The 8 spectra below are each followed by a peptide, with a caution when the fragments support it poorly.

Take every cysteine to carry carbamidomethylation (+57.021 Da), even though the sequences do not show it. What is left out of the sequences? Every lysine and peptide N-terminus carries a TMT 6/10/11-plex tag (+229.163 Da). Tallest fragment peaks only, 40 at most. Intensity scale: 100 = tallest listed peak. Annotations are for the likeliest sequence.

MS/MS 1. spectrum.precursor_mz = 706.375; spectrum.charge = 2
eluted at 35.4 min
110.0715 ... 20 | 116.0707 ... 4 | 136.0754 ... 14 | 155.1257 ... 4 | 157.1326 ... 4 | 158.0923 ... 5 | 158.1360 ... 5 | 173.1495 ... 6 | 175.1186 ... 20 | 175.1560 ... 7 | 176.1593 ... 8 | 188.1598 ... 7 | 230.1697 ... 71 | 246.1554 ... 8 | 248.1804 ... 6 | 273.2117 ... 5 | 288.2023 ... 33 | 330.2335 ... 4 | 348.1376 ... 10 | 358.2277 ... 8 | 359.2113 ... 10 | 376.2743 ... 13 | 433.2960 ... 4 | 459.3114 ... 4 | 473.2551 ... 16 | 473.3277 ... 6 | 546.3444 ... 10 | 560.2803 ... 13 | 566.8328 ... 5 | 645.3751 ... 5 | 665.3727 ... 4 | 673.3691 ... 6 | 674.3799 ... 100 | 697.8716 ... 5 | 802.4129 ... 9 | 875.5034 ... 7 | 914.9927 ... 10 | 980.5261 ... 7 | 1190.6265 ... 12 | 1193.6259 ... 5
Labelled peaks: 376.27 [y1] | 358.23 [b1] | 473.26 [b2] | 560.28 [b3] | 673.37 [b4] | 802.41 [b5] | 459.31 [y2-CH4SO] | 546.34 [y3-CH4SO] | 875.50 [y6-CH4SO] | 330.23 [a1] | 645.38 [a4] | 674.38 [parent-CH4SO++] | 230.17 [tag ion]
Best candidate: QDSLESM(+15.99)K (0.90)

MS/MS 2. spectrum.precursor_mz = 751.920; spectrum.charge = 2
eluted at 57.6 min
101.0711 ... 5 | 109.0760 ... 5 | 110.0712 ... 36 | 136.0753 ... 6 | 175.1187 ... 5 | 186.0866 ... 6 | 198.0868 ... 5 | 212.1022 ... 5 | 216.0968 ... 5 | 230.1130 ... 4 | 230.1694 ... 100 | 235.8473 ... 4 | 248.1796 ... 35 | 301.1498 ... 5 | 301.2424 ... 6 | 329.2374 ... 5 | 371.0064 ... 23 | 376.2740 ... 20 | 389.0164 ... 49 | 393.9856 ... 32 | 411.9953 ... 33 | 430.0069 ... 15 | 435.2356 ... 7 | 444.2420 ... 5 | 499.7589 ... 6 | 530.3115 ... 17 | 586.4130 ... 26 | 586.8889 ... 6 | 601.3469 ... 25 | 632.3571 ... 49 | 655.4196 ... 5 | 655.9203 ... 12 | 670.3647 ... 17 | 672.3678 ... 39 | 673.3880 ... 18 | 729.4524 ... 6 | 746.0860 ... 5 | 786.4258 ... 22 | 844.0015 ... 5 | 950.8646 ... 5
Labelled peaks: none
Best candidate: none found

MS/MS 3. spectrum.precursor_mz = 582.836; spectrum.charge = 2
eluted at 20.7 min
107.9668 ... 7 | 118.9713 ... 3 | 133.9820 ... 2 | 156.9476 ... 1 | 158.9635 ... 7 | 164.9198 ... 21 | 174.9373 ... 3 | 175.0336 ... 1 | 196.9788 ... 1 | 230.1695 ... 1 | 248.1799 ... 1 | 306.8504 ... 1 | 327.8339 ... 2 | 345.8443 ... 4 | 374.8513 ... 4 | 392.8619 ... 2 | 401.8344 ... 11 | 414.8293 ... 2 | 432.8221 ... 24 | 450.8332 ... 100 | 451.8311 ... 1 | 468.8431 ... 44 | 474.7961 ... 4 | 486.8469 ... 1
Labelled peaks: none
Best candidate: unidentified

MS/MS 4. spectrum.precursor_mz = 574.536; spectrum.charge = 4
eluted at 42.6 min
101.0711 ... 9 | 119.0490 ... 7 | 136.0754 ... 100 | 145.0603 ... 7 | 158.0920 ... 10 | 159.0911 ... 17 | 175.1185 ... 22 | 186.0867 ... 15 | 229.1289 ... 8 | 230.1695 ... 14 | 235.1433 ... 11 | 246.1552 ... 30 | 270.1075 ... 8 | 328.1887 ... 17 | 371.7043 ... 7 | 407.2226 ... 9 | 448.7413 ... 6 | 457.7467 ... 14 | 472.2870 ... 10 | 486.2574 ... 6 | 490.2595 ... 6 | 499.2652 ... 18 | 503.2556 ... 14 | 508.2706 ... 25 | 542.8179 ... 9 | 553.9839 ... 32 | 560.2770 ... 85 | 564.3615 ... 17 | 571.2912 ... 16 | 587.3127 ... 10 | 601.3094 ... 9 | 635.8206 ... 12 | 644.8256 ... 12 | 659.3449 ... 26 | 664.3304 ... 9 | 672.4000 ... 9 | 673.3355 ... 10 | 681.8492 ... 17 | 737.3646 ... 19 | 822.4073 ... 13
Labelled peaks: none
Best candidate: unidentified

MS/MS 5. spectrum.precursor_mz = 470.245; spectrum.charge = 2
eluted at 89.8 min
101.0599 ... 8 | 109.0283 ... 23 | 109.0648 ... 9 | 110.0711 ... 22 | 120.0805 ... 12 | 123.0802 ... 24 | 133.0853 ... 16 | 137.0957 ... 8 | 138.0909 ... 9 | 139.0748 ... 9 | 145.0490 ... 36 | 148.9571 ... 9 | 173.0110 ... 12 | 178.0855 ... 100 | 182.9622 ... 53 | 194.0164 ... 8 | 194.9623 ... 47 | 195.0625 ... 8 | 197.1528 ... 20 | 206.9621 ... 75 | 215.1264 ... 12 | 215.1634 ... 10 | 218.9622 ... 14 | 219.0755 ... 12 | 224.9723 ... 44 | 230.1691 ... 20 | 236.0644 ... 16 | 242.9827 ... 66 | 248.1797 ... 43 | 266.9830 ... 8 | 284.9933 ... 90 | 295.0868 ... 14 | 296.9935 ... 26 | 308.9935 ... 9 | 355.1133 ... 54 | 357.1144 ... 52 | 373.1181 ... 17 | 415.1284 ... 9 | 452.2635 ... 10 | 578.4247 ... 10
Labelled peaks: none
Best candidate: unassigned

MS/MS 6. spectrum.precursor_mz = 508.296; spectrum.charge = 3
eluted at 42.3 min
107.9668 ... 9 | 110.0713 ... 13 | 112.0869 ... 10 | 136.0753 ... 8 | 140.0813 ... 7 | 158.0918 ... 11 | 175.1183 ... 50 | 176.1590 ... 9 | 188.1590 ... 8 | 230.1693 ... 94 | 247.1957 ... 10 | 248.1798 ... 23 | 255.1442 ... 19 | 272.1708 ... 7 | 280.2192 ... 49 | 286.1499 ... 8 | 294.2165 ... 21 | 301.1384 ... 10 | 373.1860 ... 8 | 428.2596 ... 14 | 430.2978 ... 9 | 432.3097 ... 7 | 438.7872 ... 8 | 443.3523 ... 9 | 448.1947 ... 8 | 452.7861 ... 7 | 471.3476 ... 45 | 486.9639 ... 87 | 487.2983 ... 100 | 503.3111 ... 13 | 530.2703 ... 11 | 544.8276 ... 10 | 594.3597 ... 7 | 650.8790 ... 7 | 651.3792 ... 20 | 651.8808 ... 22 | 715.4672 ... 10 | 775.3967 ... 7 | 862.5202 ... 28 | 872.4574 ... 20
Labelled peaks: 175.12 [y1] | 272.17 [y2] | 294.22 [b1++] | 452.79 [b4++] | 503.31 [b5++] | 158.09 [y1-NH3] | 255.14 [y2-NH3] | 872.46 [y8-CH4SO] | 486.96 [parent-CH4SO+++] | 112.09 [Imm-R-NH3] | 136.08 [Imm-Y] | 230.17 [tag ion] | 487.30 [parent-CH4SO+++ M+1]
Best candidate: KPGYTM(+15.99)VPR (0.85) / something else (0.15)

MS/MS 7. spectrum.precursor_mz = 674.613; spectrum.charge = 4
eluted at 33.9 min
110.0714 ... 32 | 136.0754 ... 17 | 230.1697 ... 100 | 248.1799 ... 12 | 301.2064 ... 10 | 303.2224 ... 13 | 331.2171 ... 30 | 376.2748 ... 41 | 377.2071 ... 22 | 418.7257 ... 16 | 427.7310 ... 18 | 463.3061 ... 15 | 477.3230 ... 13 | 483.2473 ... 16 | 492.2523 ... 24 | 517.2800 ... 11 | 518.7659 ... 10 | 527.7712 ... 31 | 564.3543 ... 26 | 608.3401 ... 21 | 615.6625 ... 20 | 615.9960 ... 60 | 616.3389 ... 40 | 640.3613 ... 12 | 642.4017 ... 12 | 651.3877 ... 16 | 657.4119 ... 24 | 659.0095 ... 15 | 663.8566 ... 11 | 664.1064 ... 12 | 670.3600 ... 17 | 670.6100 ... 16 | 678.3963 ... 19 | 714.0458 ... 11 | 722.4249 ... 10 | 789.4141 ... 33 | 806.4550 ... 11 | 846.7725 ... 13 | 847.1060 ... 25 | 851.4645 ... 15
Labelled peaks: 376.27 [y1] | 477.32 [y2] | 564.35 [y3] | 651.39 [y4] | 722.42 [y5] | 851.46 [y6] | 331.22 [b1] | 615.66 [b12+++] | 303.22 [a1] | 670.36 [parent-NH3++++] | 230.17 [tag ion] | 670.61 [parent-NH3++++ M+1]
Best candidate: TPESTENRKEVDEASSTK (0.90)

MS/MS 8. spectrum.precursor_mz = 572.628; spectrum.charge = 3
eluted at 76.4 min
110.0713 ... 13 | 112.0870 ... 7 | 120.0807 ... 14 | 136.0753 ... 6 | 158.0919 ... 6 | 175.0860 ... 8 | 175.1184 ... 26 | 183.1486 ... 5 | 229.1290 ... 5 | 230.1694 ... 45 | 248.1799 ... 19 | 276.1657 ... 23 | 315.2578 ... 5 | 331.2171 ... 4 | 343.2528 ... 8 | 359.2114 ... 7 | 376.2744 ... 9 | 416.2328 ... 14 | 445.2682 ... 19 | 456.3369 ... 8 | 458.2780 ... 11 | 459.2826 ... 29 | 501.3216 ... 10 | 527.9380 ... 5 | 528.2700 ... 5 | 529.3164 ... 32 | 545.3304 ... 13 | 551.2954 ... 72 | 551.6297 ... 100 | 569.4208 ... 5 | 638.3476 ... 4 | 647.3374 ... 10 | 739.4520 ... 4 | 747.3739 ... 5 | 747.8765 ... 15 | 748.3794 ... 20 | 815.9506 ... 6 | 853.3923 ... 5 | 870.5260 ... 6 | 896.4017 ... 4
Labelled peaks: none
Best candidate: no confident match

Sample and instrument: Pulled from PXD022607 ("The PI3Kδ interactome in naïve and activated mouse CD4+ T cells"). Sample origin: Mus musculus. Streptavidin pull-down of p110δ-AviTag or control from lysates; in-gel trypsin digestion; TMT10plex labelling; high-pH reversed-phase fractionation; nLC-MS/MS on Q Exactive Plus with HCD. Recorded for this sample: material: CD4+ T cell blasts; extract: streptavidin affinity purification; mixed: p110δ-AviTag vs control pull-down, unstimulated vs TCR-stimulated. Digestion of the proteins employed trypsin. Acquisition: HCD on Q Exactive Plus.